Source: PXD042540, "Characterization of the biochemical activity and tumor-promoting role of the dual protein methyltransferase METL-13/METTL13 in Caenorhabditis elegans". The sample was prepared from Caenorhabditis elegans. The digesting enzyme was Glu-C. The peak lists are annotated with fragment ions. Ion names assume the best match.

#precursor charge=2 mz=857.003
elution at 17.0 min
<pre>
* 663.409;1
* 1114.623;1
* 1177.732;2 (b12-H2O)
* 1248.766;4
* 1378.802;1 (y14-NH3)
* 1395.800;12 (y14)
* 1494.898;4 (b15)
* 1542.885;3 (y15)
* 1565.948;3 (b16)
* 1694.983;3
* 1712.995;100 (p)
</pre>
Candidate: VAFPIAGKSPKVVSLAE - 90%
Modified residues: none
Molecular formula: C80H133N19O22
Theoretical neutral mass: 1711.9873 Da
Backbone bonds with an ion: 4 of 16
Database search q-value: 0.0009
Protein match: Acetyl-CoA hydrolase (acer-1, Q18599)
Protein's organism: Caenorhabditis elegans
Neutral mass: 1711.991 Da